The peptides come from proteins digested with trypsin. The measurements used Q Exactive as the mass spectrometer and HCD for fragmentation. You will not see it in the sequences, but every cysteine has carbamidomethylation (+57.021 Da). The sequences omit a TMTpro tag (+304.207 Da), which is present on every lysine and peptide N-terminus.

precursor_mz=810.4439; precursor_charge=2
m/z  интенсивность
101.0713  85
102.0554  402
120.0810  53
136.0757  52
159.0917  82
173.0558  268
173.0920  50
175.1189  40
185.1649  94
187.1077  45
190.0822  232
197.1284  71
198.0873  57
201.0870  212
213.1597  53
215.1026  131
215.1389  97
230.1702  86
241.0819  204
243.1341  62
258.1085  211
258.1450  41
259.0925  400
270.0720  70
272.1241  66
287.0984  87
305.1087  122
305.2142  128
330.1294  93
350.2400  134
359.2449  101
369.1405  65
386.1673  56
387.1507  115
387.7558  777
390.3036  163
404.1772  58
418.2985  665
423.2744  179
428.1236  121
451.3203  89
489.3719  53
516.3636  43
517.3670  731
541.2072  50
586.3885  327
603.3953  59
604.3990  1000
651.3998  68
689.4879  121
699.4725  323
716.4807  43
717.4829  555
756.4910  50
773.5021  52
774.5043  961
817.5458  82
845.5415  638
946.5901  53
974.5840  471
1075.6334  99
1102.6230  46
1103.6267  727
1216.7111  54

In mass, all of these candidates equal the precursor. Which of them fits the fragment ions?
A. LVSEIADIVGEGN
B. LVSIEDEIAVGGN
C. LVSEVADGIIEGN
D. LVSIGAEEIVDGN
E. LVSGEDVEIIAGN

LVSIGAEEIVDGN, candidate D. Compare the matched b and y ions: 4 for A, 5 for B, 4 for C, 12 for D and 4 for E.

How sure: secure, 99%
Marked peaks:
- immonium E, 102.0554
- y(2)-NH3, 173.0558
- AE-CO internal, 173.0920
- IV-CO internal, 185.1649
- VS internal, 187.1077
- y(2), 190.0822
- AE internal, 201.0870
- IV internal, 213.1597
- VD internal, 215.1026
- EI-CO internal, 215.1389
- EE-H2O internal, 241.0819
- EI internal, 243.1341
- GAE internal, 258.1085
- SIG internal, 258.1450
- EE internal, 259.0925
- VDG internal, 272.1241
- y(3)-H2O, 287.0984
- y(3), 305.1087
- tag ion, 305.2142
- AEE internal, 330.1294
- y(4)-H2O, 386.1673
- y(4)-NH3, 387.1507
- a(1), 390.3036
- y(4), 404.1772
- b(1), 418.2985
- a(2), 489.3719
- b(2), 517.3670
- b(3)-H2O, 586.3885
- b(3), 604.3990
- a(4), 689.4879
- b(4)-H2O, 699.4725
- b(4), 717.4829
- b(5)-H2O, 756.4910
- b(5), 774.5043
- a(6), 817.5458
- b(6), 845.5415
- a(7), 946.5901
- b(7), 974.5840
- a(8), 1075.6334
- b(8), 1103.6267
- b(9), 1216.7111